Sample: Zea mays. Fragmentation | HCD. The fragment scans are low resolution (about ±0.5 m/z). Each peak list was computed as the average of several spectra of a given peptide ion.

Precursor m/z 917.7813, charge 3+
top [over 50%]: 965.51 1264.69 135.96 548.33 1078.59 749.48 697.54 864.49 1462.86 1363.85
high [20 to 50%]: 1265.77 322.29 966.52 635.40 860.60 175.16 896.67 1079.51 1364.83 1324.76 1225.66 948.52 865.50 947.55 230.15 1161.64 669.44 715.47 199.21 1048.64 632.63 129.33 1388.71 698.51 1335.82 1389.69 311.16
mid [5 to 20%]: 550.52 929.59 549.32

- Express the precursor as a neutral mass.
  It is 2750.322 Da, since (m/z − 1.00728) × 3 gives that value.

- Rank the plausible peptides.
  RTVLGGIYSTSEVYM[+15.9949]LTDNSPEFR, 99%

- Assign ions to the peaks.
  y1: 175.16
y2: 322.29
y4: 548.33
y5: 635.40
y6: 749.48
y7: 864.49
y8: 965.51
y9: 1078.59
y10: 1225.66
y11: 1388.71
b7: 697.54
b8: 860.60
b10: 1048.64
b12: 1264.69
b13: 1363.85
y8-NH3: 948.52
b9-H2O: 929.59
a2: 230.15
a7: 669.44
a13: 1335.82
a1 or b2++: 129.33
b9 or y8-H2O: 947.55
imm. Y: 135.96
y4 isotope: 549.32
b7 isotope: 698.51
y7 isotope: 865.50
y8 isotope: 966.52
y9 isotope: 1079.51
b12 isotope: 1265.77
b13 isotope: 1364.83
y11 isotope: 1389.69